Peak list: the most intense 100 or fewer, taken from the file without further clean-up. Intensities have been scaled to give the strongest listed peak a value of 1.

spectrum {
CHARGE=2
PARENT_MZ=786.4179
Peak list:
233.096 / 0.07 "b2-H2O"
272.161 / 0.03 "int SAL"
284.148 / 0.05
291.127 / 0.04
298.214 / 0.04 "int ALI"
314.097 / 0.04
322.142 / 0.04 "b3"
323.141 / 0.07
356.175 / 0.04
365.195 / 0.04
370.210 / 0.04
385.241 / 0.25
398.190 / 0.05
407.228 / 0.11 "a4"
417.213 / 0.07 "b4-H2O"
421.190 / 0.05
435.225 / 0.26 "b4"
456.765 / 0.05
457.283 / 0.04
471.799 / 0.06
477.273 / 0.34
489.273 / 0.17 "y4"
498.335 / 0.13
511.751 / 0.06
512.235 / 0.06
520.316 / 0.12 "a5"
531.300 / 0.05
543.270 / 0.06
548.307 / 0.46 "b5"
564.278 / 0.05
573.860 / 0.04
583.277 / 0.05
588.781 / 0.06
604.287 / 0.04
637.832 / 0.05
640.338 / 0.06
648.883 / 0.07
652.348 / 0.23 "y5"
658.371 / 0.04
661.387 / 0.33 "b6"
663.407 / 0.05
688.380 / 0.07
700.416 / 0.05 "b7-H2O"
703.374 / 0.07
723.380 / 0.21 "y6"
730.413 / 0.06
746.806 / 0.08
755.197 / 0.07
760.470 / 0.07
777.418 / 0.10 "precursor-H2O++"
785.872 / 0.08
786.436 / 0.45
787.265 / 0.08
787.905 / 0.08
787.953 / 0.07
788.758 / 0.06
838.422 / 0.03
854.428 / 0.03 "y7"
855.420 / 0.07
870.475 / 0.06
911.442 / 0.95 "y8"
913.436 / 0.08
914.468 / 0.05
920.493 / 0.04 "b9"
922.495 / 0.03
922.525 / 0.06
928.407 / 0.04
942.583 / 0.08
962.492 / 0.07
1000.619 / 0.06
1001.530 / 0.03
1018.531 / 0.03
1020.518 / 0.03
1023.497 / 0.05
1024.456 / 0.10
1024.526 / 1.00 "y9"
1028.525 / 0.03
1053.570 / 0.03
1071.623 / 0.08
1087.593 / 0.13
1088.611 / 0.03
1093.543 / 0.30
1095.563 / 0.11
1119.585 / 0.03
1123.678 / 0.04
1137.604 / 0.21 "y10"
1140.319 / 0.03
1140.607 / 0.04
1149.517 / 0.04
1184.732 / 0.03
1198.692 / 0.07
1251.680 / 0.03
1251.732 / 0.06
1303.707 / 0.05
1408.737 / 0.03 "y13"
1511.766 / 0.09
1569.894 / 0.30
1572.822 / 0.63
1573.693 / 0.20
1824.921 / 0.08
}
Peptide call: YSALIIGMAYGAK[+58.0055]R (0.70)

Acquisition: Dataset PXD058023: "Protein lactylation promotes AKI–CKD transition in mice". Taxonomy: Mus musculus. Recorded for this sample: material: kidney. Digestion of the proteins employed trypsin. MS used: timsTOF Pro. Fragment peaks have been charge-reduced to 1+ wherever their charge could be determined.